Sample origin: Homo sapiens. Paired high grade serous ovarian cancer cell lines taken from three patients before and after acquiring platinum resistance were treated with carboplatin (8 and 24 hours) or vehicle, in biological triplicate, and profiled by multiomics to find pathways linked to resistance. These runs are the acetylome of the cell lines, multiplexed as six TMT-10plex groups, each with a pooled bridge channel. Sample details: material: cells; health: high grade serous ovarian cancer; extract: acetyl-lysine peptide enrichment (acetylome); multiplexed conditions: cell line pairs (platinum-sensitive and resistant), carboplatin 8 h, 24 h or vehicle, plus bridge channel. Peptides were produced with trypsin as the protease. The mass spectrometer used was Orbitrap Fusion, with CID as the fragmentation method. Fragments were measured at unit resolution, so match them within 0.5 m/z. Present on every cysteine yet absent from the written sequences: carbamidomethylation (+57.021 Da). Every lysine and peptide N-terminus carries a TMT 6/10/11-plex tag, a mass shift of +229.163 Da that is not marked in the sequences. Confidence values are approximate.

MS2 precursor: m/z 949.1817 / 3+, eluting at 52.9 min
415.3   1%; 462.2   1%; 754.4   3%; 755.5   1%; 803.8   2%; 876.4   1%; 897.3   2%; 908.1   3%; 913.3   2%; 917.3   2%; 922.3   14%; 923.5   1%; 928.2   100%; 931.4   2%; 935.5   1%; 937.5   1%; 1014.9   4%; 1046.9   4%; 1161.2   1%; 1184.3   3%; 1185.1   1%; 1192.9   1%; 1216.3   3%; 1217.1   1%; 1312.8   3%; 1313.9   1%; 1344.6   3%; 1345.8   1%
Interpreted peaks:
928.2  b13-H2O(2+)
1046.9  y16(2+)
754.4  b5
1216.3  y19(2+)
755.5  b5 iso1
Proposed peptide: GQPLEPKVYTM[Oxidation]GPPREELSSR 90%
PTMs: oxidation on M11
Calculated monoisotopic mass: 2844.5210 Da
Mass error: +0.8 ppm
Neutral mass: 2844.523 Da
Order not fixed by the main ion series: G1-Q2, P3-E5, P6-R21